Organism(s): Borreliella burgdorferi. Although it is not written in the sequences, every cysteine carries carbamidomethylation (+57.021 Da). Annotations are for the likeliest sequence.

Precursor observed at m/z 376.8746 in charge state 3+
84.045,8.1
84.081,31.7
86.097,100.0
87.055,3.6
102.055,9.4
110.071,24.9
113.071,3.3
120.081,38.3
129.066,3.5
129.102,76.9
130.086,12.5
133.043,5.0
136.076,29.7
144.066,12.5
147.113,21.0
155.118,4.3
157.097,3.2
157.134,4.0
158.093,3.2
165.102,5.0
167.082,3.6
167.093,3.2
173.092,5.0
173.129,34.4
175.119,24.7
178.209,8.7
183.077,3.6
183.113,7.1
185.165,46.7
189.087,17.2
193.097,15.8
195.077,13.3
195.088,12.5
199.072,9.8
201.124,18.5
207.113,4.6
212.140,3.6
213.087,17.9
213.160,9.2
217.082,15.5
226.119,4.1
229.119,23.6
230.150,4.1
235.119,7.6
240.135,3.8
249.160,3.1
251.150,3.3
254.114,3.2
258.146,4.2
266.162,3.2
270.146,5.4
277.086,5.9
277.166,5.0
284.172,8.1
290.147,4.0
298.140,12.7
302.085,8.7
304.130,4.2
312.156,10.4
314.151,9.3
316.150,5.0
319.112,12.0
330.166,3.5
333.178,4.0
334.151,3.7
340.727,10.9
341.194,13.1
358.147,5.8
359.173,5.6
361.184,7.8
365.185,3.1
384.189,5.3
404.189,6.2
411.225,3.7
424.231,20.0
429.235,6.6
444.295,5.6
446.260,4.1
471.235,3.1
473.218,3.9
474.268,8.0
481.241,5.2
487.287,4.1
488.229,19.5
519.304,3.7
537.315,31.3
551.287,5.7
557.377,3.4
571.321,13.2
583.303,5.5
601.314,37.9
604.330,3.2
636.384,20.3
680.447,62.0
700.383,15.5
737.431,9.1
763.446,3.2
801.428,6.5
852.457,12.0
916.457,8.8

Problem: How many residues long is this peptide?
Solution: It has 10 residues.

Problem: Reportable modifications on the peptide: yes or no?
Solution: Yes - oxidation on M7.

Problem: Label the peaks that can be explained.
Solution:
y1 +K	147.113
y2 +H	284.172
y3 +G	341.194
y4 +M[+15.9949]	488.229
y5 +I	601.314
y6 +V	700.383
y7 +T	801.428
y8 +D	916.457
b2 +VI	213.160
b4 +DT	429.235
y1-H2O	129.102
y1-NH3	130.086
y2-H2O	266.162
y4-CH4SO	424.231
y5-CH4SO	537.315
y6-CH4SO	636.384
y7-CH4SO	737.431
y8-CH4SO	852.457
b4-H2O	411.225
a2	185.165
DTV-H2O internal	298.140
IDT-H2O internal	312.156
DTV internal	316.150
IDT internal	330.166
imm K-NH3	84.081
imm L/I	86.097
imm H	110.071

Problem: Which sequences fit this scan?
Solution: {"VIDTVIM[+15.9949]GHK": "very high, 99%"}

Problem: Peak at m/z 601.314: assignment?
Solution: What appears at m/z 601.314 is y5, namely the last 5 residues (IMGHK), charge 1+.

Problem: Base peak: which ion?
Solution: Assignment for m/z 86.097: imm L/I, i.e. the immonium ion of leucine or isoleucine.

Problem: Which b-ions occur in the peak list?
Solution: b2 and b4.

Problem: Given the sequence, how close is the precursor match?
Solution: The theoretical value, m/z 376.8742, yields a relative error of +1.0 ppm.